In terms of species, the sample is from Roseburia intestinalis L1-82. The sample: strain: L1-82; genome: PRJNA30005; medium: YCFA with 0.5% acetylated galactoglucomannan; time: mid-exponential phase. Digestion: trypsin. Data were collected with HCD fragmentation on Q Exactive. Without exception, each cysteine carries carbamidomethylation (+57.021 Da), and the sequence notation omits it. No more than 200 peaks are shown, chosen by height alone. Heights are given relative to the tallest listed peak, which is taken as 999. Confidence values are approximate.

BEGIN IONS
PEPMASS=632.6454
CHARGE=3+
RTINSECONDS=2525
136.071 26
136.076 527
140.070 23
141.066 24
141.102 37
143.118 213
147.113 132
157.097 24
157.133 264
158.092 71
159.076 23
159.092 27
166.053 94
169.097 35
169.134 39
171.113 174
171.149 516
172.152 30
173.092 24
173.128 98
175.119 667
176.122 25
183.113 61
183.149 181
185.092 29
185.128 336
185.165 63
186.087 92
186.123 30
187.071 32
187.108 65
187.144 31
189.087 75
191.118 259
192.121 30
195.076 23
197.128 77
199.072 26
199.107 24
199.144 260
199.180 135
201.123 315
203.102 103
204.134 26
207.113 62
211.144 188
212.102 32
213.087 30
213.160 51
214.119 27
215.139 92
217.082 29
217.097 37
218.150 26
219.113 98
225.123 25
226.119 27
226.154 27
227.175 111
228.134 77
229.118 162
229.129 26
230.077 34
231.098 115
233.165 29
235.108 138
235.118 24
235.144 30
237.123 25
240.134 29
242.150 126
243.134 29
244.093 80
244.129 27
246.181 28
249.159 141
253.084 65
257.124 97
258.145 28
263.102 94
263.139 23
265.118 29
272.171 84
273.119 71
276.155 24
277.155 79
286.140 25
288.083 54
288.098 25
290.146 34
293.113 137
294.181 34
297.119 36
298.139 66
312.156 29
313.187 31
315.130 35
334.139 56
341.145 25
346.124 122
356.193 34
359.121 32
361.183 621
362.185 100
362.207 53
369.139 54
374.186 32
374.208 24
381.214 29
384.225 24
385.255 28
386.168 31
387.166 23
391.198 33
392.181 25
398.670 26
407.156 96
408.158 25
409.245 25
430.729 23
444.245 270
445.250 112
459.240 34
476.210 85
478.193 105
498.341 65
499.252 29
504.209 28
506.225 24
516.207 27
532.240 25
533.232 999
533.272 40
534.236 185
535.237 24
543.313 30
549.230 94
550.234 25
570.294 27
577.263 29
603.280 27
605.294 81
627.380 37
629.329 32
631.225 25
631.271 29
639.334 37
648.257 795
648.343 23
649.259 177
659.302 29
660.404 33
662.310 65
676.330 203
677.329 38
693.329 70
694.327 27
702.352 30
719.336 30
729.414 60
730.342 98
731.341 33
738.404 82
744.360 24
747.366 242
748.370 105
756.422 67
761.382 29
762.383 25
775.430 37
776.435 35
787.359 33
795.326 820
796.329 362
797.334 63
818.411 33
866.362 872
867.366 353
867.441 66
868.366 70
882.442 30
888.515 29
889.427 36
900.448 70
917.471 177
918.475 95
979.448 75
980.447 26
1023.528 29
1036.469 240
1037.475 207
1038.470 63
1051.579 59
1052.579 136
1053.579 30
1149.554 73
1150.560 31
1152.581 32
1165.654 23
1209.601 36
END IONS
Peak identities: 175.12 [y1] | 290.15 [y2] | 361.18 [y3] | 476.21 [y4] | 533.23 [y5] | 648.26 [y6] | 795.33 [y7] | 866.36 [y8] | 979.45 [y9] | 1036.47 [y10] | 1149.55 [y11] | 199.14 [b2] | 362.21 [b3] | 605.29 [b5] | 676.33 [b6] | 747.37 [b7] | 917.47 [b9] | 158.09 [y1-NH3] | 273.12 [y2-NH3] | 516.21 [y5-NH3] | 659.30 [b6-NH3] | 730.34 [b7-NH3] | 900.45 [b9-NH3] | 171.15 [a2] | 143.12 [IG-CO internal] | 157.13 [AI-CO internal] | 159.08 [DA-CO internal] | 171.11 [IG internal] | 185.13 [AI internal] | 186.09 [NA internal] | 187.07 [DA internal] | 191.12 [AF-CO internal] | 219.11 [AF internal] | 235.11 [FD-CO internal] | 235.14 [VY-CO internal] | 242.15 [AIG internal] | 244.09 [EN internal] | 257.12 [NAA internal] | 263.10 [FD internal] | 263.14 [VY internal] | 265.12 [YE-CO internal] | 288.08 [DGD internal] | 293.11 [YE internal] | 297.12 [ENA-H2O internal] | 313.19 [AAIG internal] | 315.13 [ENA internal] | 334.14 [AFD internal] | 359.12 [DGDA internal] | 386.17 [ENAA internal] | 392.18 [VYE internal] | 407.16 [YEN internal] | 478.19 [YENA internal] | 506.23 [VYEN internal] | 136.08 [imm(Y)] | 172.15 [a2 iso1] | 176.12 [y1 iso1] | 192.12 [AF-CO internal iso1] | 362.19 [y3 iso1] | 408.16 [YEN internal iso1] | 534.24 [y5 iso1] | 535.24 [y5 iso2] | 649.26 [y6 iso1] | 677.33 [b6 iso1] | 731.34 [b7-NH3 iso1] | 748.37 [b7 iso1] | 796.33 [y7 iso1] | 797.33 [y7 iso2] | 867.37 [y8 iso1] | 868.37 [y8 iso2] | 918.48 [b9 iso1] | 980.45 [y9 iso1] | 1037.48 [y10 iso1] | 1038.47 [y10 iso2] | 1150.56 [y11 iso1]
Top candidate: VVYENAAIGIAFDGDADR
Match confidence: near certain
Modified residues: none; Chemical formula: C83H126N22O29; Calculated mass: 1894.9061 Da; Precursor mass error: +4.4 ppm; Intensity explained: 66%; Bond coverage: 15 of 17; Measured neutral mass: 1894.914 Da; Order not fixed by the main ion series: E4-N5